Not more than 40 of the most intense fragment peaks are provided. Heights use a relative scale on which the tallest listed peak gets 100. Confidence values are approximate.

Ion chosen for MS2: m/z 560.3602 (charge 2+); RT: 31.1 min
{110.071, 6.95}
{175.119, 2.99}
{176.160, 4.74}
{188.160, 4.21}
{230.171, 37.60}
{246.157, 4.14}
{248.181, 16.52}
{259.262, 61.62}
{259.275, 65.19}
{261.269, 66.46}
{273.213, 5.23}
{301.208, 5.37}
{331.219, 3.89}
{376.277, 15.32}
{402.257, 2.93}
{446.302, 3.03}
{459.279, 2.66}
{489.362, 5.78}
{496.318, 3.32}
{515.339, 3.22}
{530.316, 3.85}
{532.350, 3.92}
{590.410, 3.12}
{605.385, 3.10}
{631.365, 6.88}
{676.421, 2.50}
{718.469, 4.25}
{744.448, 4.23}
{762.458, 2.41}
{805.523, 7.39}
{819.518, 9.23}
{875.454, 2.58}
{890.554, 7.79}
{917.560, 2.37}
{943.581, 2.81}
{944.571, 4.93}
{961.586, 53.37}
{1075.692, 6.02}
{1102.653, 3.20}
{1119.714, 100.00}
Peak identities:
tag ion 230.171
a1+ 273.213
b1+ 301.208
y1+ 376.277
b2+ 402.257
b3+ 459.279
y2+ 489.362
b4+ 530.316
y3+ 590.410
b5+ 631.365
y5+ 718.469
b6+ 744.448
y6+ 819.518
p+ 1119.714
Assignment: [TMT6plex]-ATGATLK[TMT6plex] [0.90]
Elemental formula: C44[13C]8H92N10[15N]2O14
Monoisotopic mass: 1118.7065 Da
Precursor error: -0.6 ppm
Cleavages seen: 6 of 6
Precursor neutral mass: 1118.706 Da

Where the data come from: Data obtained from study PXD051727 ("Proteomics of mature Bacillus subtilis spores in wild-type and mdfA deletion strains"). Species: Bacillus subtilis PY79. Recorded for this sample: strain: PY79; material: mature spores; extract: high pH reversed-phase peptide fraction; fraction: 6. Digestion of the proteins employed trypsin. Measurements were performed with Orbitrap Fusion as the instrument.